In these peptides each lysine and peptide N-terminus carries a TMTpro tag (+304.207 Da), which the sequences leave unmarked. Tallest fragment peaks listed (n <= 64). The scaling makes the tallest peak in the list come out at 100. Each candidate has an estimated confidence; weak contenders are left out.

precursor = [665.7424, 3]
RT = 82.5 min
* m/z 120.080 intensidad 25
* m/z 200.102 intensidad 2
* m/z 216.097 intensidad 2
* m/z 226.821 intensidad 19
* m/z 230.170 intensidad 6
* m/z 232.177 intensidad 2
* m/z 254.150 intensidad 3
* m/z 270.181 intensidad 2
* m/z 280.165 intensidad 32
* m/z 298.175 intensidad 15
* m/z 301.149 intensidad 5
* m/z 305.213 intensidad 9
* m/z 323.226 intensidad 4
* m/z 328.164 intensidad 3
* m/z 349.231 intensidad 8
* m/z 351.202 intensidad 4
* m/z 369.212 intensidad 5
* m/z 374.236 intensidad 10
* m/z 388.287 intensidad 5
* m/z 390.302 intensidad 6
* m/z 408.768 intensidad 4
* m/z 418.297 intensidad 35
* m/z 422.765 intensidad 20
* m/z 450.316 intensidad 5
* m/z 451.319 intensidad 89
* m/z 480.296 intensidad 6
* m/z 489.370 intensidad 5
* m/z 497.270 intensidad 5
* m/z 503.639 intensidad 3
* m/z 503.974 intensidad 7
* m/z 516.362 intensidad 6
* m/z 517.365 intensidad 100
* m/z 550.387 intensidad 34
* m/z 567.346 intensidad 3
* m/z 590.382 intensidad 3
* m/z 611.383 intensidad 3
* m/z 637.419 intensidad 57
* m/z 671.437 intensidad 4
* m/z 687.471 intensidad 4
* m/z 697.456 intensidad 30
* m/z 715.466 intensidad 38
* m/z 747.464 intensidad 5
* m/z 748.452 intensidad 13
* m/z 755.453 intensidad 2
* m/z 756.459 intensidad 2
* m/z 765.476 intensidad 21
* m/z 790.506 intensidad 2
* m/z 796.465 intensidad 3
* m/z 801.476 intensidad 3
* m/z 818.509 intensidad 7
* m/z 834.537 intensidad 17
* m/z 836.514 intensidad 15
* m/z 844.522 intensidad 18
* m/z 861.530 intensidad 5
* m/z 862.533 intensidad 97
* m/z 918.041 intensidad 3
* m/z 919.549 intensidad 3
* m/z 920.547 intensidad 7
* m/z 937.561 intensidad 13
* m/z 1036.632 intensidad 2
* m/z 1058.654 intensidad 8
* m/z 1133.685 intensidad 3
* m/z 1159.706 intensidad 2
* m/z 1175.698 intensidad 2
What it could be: {"LVPTFPVTAQSVK": "99%"}
PTMs: only the fixed ones | Bonds covered: 11 of 12 | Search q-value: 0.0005 | Protein: D-ribose periplasmic binding protein (rbsB, Q6MLD7) | Position in protein: 313-325 | Precursor neutral mass: 1994.205 Da
Peak annotations:
451.319,y1+
550.387,y2+
637.419,y3+
765.476,y4+
836.514,y5+
937.561,y6+
1036.632,y7+
1133.685,y8+
567.346,y8++
418.297,b1+
517.365,b2+
715.466,b4+
862.533,b5+
1058.654,b7+
1159.706,b8+
747.464,y4-H2O+
748.452,y4-NH3+
374.236,y4-H2O++
818.509,y5-H2O+
919.549,y6-H2O+
697.456,b4-H2O+
844.522,b5-H2O+
390.302,a1+
489.370,a2+
687.471,a4+
834.537,a5+
200.102,internal AQ
216.097,internal QS
280.165,internal VPT-H2O
298.175,internal VPT
301.149,internal TAQ
369.212,internal PVTA
497.270,internal PVTAQ
120.080,Imm-F
305.213,cleaved tag

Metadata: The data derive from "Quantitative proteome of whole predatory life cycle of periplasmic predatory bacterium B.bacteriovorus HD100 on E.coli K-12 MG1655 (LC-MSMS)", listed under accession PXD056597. The sample derives from Bdellovibrio bacteriovorus HD100. The peptides result from digestion with trypsin. Spectra were acquired on Orbitrap Fusion Lumos.